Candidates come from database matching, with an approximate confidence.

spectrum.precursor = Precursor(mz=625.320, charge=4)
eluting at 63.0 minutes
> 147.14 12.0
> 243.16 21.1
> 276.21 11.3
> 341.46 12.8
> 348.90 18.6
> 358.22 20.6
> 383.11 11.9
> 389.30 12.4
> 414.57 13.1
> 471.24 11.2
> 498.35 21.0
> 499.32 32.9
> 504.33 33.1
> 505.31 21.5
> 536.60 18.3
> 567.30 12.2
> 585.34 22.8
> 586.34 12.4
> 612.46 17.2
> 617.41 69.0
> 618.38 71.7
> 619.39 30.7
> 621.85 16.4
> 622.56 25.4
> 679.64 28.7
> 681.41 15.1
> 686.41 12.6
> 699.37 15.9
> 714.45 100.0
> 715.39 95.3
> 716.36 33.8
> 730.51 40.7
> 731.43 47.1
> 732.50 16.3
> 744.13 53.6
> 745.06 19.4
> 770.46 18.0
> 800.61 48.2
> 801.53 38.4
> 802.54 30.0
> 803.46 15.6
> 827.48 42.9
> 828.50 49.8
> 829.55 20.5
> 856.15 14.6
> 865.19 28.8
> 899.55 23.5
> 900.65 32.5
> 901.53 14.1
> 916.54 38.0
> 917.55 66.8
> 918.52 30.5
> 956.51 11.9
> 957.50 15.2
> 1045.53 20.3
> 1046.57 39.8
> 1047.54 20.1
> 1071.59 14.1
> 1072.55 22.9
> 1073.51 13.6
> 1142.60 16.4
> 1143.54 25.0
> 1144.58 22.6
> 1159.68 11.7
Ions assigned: y4-18 or a4 (471.24), b4 (499.32), b5 (612.46), y5 (618.38), y5 isotope (619.39), y10^2 (621.85), y11^2 (679.64), b6-18 (681.41), b6 (699.37), y6 (731.43), y6 isotope (732.50), y12^2 (744.13), b7 (770.46), y13^2 (800.61), y14-18^2 (856.15), y14^2 (865.19), b8 (899.55), y15^2 (900.65), y8-17 (956.51), y20^2 (1143.54)
Sequence: (+57.02)-RVGELSAELEDLRNQLEQADR, 0.65 or RVGE(+57.02)LSAELEDLRNQLEQADR, 0.15
Observed mass: 2497.251 Da

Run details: Origin (species): Exaiptasia diaphana. The sample: material: host tissue fraction (symbionts removed). enzyme=trypsin. Tandem mass spectra were obtained on Orbitrap Fusion Lumos by means of HCD fragmentation. Low-resolution MS/MS; allow 0.5 m/z on fragment masses.